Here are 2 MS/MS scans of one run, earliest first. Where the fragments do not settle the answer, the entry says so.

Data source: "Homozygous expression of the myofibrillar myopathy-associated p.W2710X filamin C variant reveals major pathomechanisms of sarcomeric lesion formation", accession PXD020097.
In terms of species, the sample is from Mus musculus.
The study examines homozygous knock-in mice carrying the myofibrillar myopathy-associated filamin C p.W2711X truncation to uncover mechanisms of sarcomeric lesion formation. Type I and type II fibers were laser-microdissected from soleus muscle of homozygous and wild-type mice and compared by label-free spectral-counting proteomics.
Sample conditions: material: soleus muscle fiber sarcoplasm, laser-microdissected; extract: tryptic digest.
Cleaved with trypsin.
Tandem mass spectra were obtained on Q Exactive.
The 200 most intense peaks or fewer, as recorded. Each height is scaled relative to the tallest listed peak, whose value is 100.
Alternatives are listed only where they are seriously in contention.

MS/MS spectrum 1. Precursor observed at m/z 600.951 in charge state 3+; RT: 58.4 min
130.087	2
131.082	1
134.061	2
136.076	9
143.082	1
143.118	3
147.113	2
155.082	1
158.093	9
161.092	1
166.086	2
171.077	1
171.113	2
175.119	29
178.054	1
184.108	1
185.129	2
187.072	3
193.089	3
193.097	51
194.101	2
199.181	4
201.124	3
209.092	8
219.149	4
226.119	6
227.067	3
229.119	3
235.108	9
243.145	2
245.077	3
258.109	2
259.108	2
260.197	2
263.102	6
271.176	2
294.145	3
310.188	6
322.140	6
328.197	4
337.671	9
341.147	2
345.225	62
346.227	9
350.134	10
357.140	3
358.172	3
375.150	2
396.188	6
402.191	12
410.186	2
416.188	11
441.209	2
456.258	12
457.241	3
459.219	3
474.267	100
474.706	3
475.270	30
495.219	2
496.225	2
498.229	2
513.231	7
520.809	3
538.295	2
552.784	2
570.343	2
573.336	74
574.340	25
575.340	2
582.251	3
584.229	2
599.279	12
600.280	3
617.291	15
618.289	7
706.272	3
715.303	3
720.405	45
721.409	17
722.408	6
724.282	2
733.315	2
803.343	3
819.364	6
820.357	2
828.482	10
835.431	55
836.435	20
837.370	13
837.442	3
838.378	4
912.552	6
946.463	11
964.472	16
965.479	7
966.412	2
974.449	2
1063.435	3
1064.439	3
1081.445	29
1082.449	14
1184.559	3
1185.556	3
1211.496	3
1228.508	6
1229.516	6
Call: unassigned

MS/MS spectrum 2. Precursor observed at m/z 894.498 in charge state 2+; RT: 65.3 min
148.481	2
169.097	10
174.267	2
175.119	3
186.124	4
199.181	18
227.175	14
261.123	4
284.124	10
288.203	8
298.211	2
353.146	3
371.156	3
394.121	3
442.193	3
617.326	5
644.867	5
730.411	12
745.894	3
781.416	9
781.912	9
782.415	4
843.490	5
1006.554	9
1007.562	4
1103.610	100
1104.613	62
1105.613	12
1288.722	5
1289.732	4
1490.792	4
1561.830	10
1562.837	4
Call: ILASDK[+57.0215]PYILAEELR
ID confidence: 0.75
Also possible: -
Peaks accounted for: 175.12 y1 +R, 288.20 y2 +L, 617.33 y5 +AEE, 730.41 y6 +L, 843.49 y7 +I, 1006.55 y8 +Y, 1103.61 y9 +P, 1288.72 y10 +K[+57.0215], 644.87 y10++, 1490.79 y12 +SD, 745.89 y12++, 1561.83 y13 +A, 781.42 y13++, 227.18 b2 +IL, 298.21 b3 +A, 199.18 a2, 261.12 int PY, 781.91 y13++ M+1, 782.42 y13++ M+2, 1007.56 y8 M+1, 1104.61 y9 M+1, 1105.61 y9 M+2, 1289.73 y10 M+1, 1562.84 y13 M+1